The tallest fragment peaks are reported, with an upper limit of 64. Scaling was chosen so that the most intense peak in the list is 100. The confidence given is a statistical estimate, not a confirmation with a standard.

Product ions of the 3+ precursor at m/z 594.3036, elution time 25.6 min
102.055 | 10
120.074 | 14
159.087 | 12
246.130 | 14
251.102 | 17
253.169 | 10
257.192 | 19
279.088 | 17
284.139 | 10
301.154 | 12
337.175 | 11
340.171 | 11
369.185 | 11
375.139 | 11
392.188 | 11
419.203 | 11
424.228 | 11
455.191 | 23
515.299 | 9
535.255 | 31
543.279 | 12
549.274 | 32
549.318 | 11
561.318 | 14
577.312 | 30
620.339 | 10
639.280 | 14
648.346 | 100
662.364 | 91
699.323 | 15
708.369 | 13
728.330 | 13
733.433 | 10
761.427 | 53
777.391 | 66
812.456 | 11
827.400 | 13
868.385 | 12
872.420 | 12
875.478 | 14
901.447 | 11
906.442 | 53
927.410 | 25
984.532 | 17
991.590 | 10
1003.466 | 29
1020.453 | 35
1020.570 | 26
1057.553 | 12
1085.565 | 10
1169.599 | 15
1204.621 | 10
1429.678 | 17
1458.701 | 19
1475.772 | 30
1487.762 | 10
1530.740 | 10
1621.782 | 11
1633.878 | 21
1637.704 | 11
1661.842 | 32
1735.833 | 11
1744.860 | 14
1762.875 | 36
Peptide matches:
1. GKDYIALNEDLRSWT (toss-up, 50%)
2. GKDYLALNEDLRSWT (toss-up, 50%)
These differ only by I and L, which have the same mass.
Peak assignments for the leading candidate: 102.055 [y1-H2O+]; 301.154 [b3+]; 392.188 [int. DYI]; 549.274 [y4+]; 577.312 [b5+]; 620.339 [a6+]; 648.346 [b6+]; 662.364 [y5+]; 733.433 [a7+]; 761.427 [b7+]; 777.391 [y6+]; 875.478 [b8+]; 906.442 [y7+]; 1003.466 [y8-NH3+]; 1020.453 [y8+]; 1204.621 [y10+]; 1458.701 [b13-NH3+]; 1475.772 [b13+]; 1661.842 [b14+]

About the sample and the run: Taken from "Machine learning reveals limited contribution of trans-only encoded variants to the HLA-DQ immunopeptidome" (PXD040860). Sample organism: Homo sapiens. The sample: run type: fraction series; strain: IHW09023; material: HLA-homozygous B lymphoblastoid cells; medium: RPMI with 15% fetal bovine serum and sodium pyruvate; extract: HLA-DQ-bound peptides (SPVL3 antibody affinity eluate); fraction: RP-HPLC fraction 23. Digestion enzyme: none used. Source instrument: TripleTOF 5600.